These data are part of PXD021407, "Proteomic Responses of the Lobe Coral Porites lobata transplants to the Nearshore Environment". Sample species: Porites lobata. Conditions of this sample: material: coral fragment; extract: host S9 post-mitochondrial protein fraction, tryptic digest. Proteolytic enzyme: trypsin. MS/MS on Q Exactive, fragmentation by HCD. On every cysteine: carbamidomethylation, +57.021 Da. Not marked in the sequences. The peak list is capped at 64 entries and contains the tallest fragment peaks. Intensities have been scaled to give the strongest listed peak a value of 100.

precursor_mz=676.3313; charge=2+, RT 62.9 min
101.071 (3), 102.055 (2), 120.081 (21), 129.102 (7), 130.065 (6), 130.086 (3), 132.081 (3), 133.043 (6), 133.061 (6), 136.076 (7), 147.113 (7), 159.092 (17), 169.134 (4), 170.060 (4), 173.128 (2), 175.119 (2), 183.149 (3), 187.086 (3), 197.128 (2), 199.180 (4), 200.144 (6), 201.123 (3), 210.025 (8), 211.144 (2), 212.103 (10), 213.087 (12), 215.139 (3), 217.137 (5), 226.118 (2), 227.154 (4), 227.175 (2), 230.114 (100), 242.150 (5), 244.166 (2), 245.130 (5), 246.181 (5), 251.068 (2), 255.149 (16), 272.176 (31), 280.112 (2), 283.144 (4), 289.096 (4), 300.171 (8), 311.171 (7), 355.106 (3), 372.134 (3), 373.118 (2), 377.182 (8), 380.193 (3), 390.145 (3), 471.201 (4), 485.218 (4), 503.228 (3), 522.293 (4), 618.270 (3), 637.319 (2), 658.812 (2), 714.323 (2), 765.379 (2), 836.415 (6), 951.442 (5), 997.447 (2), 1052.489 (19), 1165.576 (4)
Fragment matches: y1 +K = 147.113; y2 +V = 246.181; y4 +FE = 522.293; y5 +D = 637.319; y6 +Q = 765.379; y7 +A = 836.415; y8 +D = 951.442; y9 +T = 1052.489; y10 +L = 1165.576; b2 +WL = 300.171; y1-H2O = 129.102; y1-NH3 = 130.086; a2 = 272.176; immonium Q = 101.071; immonium E = 102.055; immonium F = 120.081; immonium W = 159.092
Shortlist: {"WLTDAQDFEVK": "confident, 99%"}
Formula: C62H90N14O20
Matched intensity: 33%
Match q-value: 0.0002
Protein match: Uncharacterized protein (PLOB_00003741, A0ABN8Q9H8)
Protein's organism: Porites lobata
Stretches of unproven order: F8-E9